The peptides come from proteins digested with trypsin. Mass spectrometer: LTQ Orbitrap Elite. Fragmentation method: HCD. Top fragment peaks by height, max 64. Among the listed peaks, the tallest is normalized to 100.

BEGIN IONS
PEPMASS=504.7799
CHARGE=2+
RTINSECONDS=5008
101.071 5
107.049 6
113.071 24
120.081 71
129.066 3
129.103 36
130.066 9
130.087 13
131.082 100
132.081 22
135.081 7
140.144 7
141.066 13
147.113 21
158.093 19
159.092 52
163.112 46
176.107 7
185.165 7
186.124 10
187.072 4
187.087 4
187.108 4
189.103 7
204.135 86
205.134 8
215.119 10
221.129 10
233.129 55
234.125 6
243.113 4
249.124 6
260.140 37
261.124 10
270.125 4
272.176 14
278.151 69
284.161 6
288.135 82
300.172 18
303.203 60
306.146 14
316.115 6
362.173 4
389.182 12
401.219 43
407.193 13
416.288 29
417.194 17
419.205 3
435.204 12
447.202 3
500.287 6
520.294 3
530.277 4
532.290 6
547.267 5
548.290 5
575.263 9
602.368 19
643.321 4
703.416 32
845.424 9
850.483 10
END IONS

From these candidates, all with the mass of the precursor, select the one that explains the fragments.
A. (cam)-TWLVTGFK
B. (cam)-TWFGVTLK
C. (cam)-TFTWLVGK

C, (cam)-TFTWLVGK. The b and y ion matches total 2 for A, 2 for B and 9 for C.

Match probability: 0.90
Labelled peaks: 120.081 = imm(F), 129.103 = y1-H2O, 130.087 = y1-NH3, 131.082 = a1, 147.113 = y1, 159.092 = imm(W), 186.124 = y2-H2O, 187.108 = y2-NH3, 204.135 = y2, 221.129 = internal-FT-CO, 249.124 = internal-FT, 272.176 = internal-WL-CO, 278.151 = a2, 288.135 = b2-H2O, 300.172 = internal-WL, 303.203 = y3, 306.146 = b2, 389.182 = b3-H2O, 401.219 = internal-TWL, 407.193 = b3, 416.288 = y4, 417.194 = internal-FTW-H2O, 435.204 = internal-FTW, 500.287 = internal-TWLV, 548.290 = internal-FTWL, 575.263 = b4-H2O, 602.368 = y5, 703.416 = y6, 850.483 = y7